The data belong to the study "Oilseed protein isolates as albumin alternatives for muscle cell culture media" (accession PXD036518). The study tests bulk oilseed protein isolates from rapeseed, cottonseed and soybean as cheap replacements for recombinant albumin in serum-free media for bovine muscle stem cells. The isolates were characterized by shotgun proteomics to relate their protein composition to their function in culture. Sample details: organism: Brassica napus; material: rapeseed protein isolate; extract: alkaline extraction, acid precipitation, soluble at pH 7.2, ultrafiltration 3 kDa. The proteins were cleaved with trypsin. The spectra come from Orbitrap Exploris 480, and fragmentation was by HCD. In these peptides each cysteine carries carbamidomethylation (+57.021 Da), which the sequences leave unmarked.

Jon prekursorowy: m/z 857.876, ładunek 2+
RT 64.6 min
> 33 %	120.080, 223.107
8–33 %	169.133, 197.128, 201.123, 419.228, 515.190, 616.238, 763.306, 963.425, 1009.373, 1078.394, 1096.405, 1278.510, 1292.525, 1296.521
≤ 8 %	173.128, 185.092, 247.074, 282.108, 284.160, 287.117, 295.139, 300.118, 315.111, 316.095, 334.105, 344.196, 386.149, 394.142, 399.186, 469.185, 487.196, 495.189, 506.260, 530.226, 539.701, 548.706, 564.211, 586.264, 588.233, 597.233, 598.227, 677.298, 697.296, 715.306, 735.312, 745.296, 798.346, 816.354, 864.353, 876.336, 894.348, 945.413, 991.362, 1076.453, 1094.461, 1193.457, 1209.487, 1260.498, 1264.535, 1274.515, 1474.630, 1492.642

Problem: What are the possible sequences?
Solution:
1. VTPGCAETFMDSPVFG, probability 0.99

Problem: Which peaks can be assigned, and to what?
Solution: {"223.107": "y2", "419.228": "y4", "506.260": "y5", "201.123": "b2", "586.264": "b6", "715.306": "b7", "816.354": "b8", "963.425": "b9", "1094.461": "b10", "1209.487": "b11", "1296.521": "b12", "1492.642": "b14", "697.296": "b7-H2O", "798.346": "b8-H2O", "945.413": "b9-H2O", "1076.453": "b10-H2O", "1278.510": "b12-H2O", "1474.630": "b14-H2O", "173.128": "a2", "169.133": "PV-CO internal", "185.092": "SP internal", "197.128": "PV internal", "247.074": "MD internal", "282.108": "DSP-H2O internal", "284.160": "SPV internal", "300.118": "DSP internal", "315.111": "PGC internal", "316.095": "MDS-H2O internal", "334.105": "MDS internal", "344.196": "PVF internal", "386.149": "PGCA internal", "394.142": "FMD internal", "399.186": "DSPV internal", "495.189": "TFMD internal", "515.190": "PGCAE internal", "616.238": "PGCAET internal", "120.080": "imm F"}